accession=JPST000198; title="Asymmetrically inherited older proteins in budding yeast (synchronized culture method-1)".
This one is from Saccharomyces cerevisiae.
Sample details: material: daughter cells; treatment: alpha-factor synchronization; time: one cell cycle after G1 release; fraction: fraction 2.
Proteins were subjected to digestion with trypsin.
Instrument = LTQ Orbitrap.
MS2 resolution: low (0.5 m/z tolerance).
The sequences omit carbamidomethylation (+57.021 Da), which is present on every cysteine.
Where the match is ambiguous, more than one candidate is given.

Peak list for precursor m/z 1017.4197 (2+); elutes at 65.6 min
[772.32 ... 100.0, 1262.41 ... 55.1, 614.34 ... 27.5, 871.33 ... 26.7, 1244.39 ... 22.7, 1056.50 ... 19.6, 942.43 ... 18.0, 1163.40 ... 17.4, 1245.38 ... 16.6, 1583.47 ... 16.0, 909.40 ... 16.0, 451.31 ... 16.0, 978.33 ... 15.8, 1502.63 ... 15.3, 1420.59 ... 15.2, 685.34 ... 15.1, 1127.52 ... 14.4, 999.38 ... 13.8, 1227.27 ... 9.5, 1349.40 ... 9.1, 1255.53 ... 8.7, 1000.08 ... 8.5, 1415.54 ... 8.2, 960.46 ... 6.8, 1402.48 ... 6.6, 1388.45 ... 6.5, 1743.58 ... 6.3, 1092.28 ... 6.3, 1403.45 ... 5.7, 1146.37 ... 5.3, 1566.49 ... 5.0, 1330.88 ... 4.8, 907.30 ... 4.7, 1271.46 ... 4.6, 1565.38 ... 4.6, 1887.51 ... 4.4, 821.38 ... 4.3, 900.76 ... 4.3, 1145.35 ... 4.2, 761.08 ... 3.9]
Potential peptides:
1. DTWESCQANAVSAYCGSK | 0.99
PTMs: only the fixed ones
Chemical formula: C83H124N24O32S2
Theoretical neutral mass: 2032.8255 Da
Matched intensity: 83%
Source protein: Putative uncharacterized oxidoreductase YGL039W (YGL039W, P53183)
Peaks accounted for: 451.31 -> y4, 614.34 -> y5, 685.34 -> y6, 772.32 -> y7, 871.33 -> y8, 907.30 -> b7, 909.40 -> y16^2+, 942.43 -> y9, 978.33 -> b8, 1056.50 -> y10, 1092.28 -> b9, 1127.52 -> y11, 1145.35 -> b10-18, 1146.37 -> b10-17, 1163.40 -> b10, 1244.39 -> b11-18, 1245.38 -> b11-18 isotope, 1255.53 -> y12, 1262.41 -> b11, 1349.40 -> b12, 1402.48 -> b13-18, 1415.54 -> y13, 1420.59 -> b13, 1502.63 -> y14, 1566.49 -> b14-17, 1743.58 -> b15